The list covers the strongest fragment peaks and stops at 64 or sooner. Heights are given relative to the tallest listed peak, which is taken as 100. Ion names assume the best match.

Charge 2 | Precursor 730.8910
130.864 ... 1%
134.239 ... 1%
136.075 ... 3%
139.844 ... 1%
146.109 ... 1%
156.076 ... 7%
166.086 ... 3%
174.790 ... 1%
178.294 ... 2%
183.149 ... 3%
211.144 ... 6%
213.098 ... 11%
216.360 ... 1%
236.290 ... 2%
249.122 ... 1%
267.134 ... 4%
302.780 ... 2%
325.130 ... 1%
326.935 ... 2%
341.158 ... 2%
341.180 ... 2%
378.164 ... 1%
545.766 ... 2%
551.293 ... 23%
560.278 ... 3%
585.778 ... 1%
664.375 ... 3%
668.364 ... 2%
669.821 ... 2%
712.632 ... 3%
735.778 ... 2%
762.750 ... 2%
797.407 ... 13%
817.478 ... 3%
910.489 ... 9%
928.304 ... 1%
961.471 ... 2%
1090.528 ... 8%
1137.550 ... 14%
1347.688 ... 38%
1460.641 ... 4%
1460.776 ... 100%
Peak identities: {"156.076": "y1", "213.098": "y2", "341.158": "y3", "551.293": "y5", "664.375": "y6", "1137.550": "y10", "1347.688": "y12", "211.144": "b2", "668.364": "b6", "797.407": "b7", "910.489": "b8", "560.278": "y10-H2O++", "183.149": "a2", "1460.776": "precursor"}
Putative peptide: IPLSQEEIPLQGH [secure]
Modifications: none
Calculated mass: 1459.7671 Da
Intensity explained: 79%
Bond coverage: 9 of 12
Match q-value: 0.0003
From protein: Methylcrotonoyl-CoA carboxylase subunit alpha, mitochondrial (Mccc1, Q99MR8)
Observed mass: 1459.767 Da
Residues the ladder does not order: S4-E6, P9-L10

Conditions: Sample: Mus musculus. Conditions of this sample: material: CD4+ effector T cells; extract: Strep-Tactin affinity purification of PD-1 complexes. Enzymatic digestion was performed using trypsin. Which instrument? Orbitrap Fusion Lumos. Multiply charged fragments may be listed at their singly charged m/z, since the data were charge-deconvoluted.